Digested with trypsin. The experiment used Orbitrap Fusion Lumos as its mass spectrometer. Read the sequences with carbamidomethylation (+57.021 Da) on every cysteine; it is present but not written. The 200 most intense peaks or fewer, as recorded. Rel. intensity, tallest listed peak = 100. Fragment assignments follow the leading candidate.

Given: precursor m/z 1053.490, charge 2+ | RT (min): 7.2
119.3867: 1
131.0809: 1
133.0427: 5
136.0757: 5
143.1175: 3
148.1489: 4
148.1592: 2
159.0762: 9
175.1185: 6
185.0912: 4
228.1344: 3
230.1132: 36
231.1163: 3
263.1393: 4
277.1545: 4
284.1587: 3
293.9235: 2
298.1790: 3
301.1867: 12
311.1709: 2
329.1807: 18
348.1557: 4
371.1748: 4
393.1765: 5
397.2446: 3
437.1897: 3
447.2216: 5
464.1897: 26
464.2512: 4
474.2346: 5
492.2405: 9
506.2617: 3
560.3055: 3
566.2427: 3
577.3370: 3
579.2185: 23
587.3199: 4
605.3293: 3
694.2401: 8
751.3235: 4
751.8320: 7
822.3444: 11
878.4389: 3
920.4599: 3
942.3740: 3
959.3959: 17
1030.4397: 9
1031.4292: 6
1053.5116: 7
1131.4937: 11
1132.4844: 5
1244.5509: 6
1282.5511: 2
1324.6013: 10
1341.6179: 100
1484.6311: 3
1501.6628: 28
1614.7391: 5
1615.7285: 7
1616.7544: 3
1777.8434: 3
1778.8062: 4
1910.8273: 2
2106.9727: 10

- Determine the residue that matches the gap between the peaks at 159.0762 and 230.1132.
  Gap of 71.0370 observed, consistent with residue mass 71.0371 for alanine (A).

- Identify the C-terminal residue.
  R = arginine.

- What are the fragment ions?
  y1+ at 175.12 | y3+ at 464.19 | y4+ at 579.22 | y5+ at 694.24 | y6+ at 822.34 | y7+ at 959.40 | y8+ at 1030.44 | y9+ at 1131.49 | y9++ at 566.24 | y10+ at 1244.55 | y11+ at 1341.62 | y12+ at 1501.66 | y12++ at 751.32 | y13+ at 1614.74 | b2+ at 159.08 | b3+ at 230.11 | b4+ at 329.18 | b5+ at 492.24 | b6+ at 605.33 | y7-NH3+ at 942.37 | y11-NH3+ at 1324.60 | y12-NH3+ at 1484.63 | b4-H2O+ at 311.17 | b5-H2O+ at 474.23 | b6-H2O+ at 587.32 | a2+ at 131.08 | a4+ at 301.19 | a5+ at 464.25 | a6+ at 577.34 | int(GAV) at 228.13 | int(VY) at 263.14 | int(YL) at 277.15 | int(LCP) at 371.17 | immonium C(cam) at 133.04 | immonium Y at 136.08 | b3+ M+1 at 231.12 | y12++ M+1 at 751.83

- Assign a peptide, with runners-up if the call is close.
    TGAVYLCPLTAHKDDCER: 0.99